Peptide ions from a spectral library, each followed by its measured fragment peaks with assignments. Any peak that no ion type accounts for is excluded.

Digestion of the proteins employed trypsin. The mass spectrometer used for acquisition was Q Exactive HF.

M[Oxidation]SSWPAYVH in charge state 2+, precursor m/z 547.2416
[136.076,240] (immonium Y)
[141.102,179] (internal-PA-CO)
[156.077,999] (y1)
[159.092,369] (immonium W)
[169.097,415] (internal-PA)
[171.076,209] (b2-CH4SO)
[207.079,178] (a2)
[235.074,393] (b2)
[246.125,62] (internal-SW-CO)
[255.145,304] (y2)
[258.111,79] (b3-CH4SO)
[274.118,61] (internal-SW)
[304.097,92] (b3-H2O)
[322.108,69] (b3)
[332.160,648] (internal-PAY)
[418.210,127] (y3)
[431.228,208] (internal-PAYV)
[489.249,104] (y4)
[586.291,254] (y5)
ID confidence: 0.99